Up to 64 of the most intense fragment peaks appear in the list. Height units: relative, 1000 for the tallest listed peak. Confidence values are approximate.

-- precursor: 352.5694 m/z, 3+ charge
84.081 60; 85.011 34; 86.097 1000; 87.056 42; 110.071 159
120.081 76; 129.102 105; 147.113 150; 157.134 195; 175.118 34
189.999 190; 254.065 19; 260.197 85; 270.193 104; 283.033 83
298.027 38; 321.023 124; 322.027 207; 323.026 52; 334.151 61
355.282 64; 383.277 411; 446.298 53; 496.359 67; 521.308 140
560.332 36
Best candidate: RLLINSVIK (prob. 0.99)
Modified residues: none
Monoisotopic mass: 1054.6863 Da
Precursor error: +0.1 ppm
Share of listed intensity explained: 60%
Bonds covered: 6 of 8
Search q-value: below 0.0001
Protein: Long-chain-fatty-acid--CoA ligase (fadD-I, Q88EB7)
Location: 162-170
Species: Pseudomonas putida
Peak identities: imm(L/I) at 86.097, b(3) at 383.277, y(1) at 147.113, y(1)-H2O at 129.102, b(2) at 270.193, y(2) at 260.197, b(4) at 496.359, a(3) at 355.282, imm(K-NH3) at 84.081, y(4) at 446.298, imm(N) at 87.056

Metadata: Sample source (organism): Pseudomonas putida KT2440. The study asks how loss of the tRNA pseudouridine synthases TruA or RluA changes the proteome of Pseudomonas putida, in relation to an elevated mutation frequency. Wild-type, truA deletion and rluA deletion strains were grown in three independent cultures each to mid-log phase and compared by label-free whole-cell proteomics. Recorded for this sample: strain: PaW85 (KT2440 isogenic); material: whole cells; genotype: rluA deletion; medium: M9 glucose + casamino acids; time: mid-log phase. Proteins were proteolysed with trypsin. The instrument used was LTQ Orbitrap XL.